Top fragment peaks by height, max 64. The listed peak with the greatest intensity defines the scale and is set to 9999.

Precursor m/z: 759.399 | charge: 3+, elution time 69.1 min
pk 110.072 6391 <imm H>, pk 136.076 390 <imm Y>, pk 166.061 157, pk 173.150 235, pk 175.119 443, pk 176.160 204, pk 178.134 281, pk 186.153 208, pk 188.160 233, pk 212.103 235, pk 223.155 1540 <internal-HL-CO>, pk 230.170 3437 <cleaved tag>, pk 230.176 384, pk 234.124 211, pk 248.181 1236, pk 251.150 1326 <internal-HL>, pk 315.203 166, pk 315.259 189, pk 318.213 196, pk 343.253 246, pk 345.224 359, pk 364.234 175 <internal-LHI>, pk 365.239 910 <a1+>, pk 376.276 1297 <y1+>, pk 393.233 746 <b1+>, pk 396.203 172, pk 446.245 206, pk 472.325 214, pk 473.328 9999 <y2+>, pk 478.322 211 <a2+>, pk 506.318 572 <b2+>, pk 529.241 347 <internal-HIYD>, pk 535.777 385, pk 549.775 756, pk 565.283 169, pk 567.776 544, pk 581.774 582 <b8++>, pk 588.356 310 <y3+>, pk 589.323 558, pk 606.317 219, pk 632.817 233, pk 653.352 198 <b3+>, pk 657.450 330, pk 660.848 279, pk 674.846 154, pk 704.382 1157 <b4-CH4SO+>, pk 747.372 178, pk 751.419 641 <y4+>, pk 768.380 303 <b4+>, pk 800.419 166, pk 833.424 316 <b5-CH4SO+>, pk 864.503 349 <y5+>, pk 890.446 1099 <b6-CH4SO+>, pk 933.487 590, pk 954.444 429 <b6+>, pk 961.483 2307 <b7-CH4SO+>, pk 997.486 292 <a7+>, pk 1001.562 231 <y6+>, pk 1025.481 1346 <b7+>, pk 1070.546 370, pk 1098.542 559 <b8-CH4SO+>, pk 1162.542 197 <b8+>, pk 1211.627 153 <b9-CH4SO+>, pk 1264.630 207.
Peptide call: [TMT6plex]-YLM[Oxidation]DEGAHLHIYDPK[TMT6plex]
Posterior probability: 0.99
Alternatives: none close
Modifications: a TMT 6/10/11-plex tag on the N-terminus, oxidation on M3 and a TMT 6/10/11-plex tag on K15 | Formula: C98[13C]8H160N22[15N]2O29S | Monoisotopic mass: 2275.1713 Da | Bond coverage: 13 of 14 | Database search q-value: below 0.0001 | Source protein: UDP-glucose 6-dehydrogenase (UGDH, O60701) | Residues: 356-370 | Organism: Homo sapiens | Precursor neutral mass: 2275.175 Da | Order not fixed by the main ion series: E5-G6

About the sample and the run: The sample was obtained from Homo sapiens. Experimental condition: run type: fraction series; material: cells; fraction: 4. Digestion protease: trypsin. Which instrument and fragmentation? Q Exactive HF and HCD.